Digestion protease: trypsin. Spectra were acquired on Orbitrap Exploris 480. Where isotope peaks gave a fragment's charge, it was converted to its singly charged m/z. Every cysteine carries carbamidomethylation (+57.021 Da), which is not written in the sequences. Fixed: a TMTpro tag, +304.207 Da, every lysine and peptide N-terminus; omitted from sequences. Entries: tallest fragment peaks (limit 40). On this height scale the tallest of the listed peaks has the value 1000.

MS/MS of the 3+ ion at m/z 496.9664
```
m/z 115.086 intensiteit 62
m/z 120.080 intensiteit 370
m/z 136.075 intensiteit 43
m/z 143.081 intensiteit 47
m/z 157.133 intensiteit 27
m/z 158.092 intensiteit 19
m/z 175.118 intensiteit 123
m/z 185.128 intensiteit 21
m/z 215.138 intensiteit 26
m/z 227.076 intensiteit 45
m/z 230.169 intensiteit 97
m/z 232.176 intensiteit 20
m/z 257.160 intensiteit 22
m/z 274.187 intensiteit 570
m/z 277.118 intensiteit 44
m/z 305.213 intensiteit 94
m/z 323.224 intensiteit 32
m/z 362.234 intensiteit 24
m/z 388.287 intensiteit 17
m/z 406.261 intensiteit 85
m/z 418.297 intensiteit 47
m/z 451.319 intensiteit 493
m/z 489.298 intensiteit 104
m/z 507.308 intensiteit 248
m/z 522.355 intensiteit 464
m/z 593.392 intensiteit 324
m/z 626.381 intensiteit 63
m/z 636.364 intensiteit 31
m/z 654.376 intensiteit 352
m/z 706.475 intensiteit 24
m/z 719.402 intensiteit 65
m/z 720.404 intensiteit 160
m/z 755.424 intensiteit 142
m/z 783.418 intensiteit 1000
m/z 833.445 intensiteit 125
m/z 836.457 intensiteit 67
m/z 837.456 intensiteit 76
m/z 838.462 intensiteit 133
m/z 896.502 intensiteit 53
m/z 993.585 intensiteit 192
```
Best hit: TTFEIAAK - very high
Mods: only the fixed ones
Chemical formula: C56[13C]14H115N11[15N]4O19
Monoisotopic mass: 1487.8845 Da
Error: -4.8 ppm
Explained intensity: 68%
Cleavages seen: 7 of 7
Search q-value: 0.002
Annotation:
| m/z | ion |
|---|---|
| 783.418 | b4 |
| 451.319 | y1 |
| 522.355 | y2 |
| 120.080 | imm F |
| 654.376 | b3 |
| 593.392 | y3 |
| 507.308 | b2 |
| 755.424 | a4 |
| 489.298 | b2-H2O |
| 305.213 | whole tag |
| 406.261 | b1 |
| 626.381 | a3 |
| 115.086 | AA-CO internal |
| 896.502 | b5 |
| 143.081 | AA internal |
| 277.118 | FE internal |
| 636.364 | b3-H2O |
| 157.133 | IA-CO internal |
| 706.475 | y4 |
| 185.128 | IA internal |